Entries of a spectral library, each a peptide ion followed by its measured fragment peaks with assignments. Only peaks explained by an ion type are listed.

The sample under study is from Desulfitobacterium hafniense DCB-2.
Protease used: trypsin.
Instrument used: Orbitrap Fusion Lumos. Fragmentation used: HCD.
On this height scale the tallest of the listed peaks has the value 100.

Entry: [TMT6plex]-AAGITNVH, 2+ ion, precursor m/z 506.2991
110.073 41 imm. H
156.079 100 y1
198.090 2 int. TN-H2O
216.100 4 int. TN
230.173 12 cleaved tag
237.137 4 y2-H2O
255.148 10 y2
273.216 6 a1
301.211 14 b1
344.254 3 a2
369.193 2 y3
372.249 15 b2
401.276 2 a3
429.271 52 b3
470.242 2 y4
497.786 1 prec-NH3++
514.362 19 a4
542.357 45 b4
615.411 4 a5
625.395 18 b5-H2O
643.406 39 b5
729.455 15 a6
739.439 11 b6-H2O
757.449 68 b6
828.524 7 a7
856.519 7 b7
Estimated confidence: 99%